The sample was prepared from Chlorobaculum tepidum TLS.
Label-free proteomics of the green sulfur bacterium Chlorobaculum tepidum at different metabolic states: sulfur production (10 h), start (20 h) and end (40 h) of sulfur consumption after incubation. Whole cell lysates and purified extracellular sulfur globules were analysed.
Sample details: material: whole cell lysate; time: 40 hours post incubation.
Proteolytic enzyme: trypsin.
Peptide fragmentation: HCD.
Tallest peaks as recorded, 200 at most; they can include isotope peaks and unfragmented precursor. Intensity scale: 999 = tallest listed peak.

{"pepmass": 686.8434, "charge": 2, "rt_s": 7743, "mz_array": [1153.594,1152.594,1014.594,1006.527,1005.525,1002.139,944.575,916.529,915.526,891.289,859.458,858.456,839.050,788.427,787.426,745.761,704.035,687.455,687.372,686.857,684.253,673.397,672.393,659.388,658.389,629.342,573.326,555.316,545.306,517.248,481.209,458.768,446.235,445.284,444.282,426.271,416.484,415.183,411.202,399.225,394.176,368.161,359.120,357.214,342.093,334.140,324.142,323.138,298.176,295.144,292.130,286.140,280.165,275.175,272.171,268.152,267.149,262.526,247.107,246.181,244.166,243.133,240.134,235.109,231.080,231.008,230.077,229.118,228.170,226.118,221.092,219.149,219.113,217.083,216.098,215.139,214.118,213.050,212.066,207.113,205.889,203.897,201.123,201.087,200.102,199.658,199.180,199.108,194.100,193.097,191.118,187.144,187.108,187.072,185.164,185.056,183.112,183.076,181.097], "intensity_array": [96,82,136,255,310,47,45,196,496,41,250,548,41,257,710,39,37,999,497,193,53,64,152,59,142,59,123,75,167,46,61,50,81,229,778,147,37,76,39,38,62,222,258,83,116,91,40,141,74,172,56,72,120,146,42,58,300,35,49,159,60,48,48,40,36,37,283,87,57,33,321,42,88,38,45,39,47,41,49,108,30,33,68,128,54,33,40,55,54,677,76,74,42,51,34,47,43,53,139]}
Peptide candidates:
- GYFFADVEPTVK: near certain, 99%
Theoretical neutral mass: 1371.6711 Da; Share of listed intensity explained: 54%; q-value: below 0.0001; Source protein: POTRA domain-containing protein (CT1669, Q8KBW3); Observed mass: 1371.672 Da
Peak annotations:
181.10 → internal-PT-H2O
183.11 → internal-TV-H2O
187.07 → internal-AD
191.12 → internal-FA-CO
193.10 → a2+
194.10 → a2+ 13C
199.11 → internal-PT
201.12 → internal-TV
219.11 → internal-FA
221.09 → b2+
228.17 → y2-H2O+
229.12 → internal-VE
246.18 → y2+
267.15 → internal-FF-CO
268.15 → internal-FF-CO 13C
280.17 → internal-PTV-H2O
286.14 → internal-ADV
295.14 → internal-FF
298.18 → internal-PTV
334.14 → internal-FAD
368.16 → b3+
415.18 → internal-ADVE
426.27 → y4-H2O+
444.28 → y4+
445.28 → y4+ 13C
481.21 → internal-FFAD
555.32 → y5-H2O+
573.33 → y5+
672.39 → y6+
673.40 → y6+ 13C
787.43 → y7+
788.43 → y7+ 13C
858.46 → y8+
859.46 → y8+ 13C
1005.53 → y9+
1006.53 → y9+ 13C
1152.59 → y10+
1153.59 → y10+ 13C